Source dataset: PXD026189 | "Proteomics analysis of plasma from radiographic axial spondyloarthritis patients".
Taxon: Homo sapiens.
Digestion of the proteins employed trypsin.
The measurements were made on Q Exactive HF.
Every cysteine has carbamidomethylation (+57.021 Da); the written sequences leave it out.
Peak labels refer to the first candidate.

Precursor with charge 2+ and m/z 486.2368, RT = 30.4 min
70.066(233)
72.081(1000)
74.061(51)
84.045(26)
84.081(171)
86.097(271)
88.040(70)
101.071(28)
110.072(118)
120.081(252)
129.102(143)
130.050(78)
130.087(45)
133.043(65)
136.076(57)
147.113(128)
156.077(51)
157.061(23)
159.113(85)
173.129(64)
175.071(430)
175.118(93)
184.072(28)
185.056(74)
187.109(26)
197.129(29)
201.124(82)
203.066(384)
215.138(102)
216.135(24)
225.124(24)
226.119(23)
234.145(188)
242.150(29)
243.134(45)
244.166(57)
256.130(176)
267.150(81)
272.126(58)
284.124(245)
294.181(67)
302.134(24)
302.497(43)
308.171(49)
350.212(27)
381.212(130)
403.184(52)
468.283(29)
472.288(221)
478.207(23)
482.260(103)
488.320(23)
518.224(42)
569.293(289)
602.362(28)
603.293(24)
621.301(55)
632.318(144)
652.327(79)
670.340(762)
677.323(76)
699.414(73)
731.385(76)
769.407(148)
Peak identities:
- y1 +K, 147.113
- y2 +S, 234.145
- y3 +F, 381.212
- y4 +T, 482.260
- y5 +S, 569.293
- y6 +T, 670.340
- y7 +V, 769.407
- b2 +DS, 203.066
- b3 +V, 302.134
- b4 +T, 403.184
- y1-H2O, 129.102
- y1-NH3, 130.087
- y2-H2O, 216.135
- y6-H2O, 652.327
- b2-H2O, 185.056
- b3-H2O, 284.124
- a1, 88.040
- a2, 175.071
- internal SV-CO, 159.113
- internal VT-CO, 173.129
- internal SV, 187.109
- internal VT, 201.124
- imm. V, 72.081
- imm. T, 74.061
- imm. K-NH3, 84.081
- imm. F, 120.081
Ranked matches:
  DSVTSTFSK: confident, 99%
Elemental formula: C41H66N10O17
Mass error: -1.7 ppm
Intensity explained: 65%
Bond coverage: 7 of 8
Observed mass: 970.459 Da
Order taken from the database: D1-S2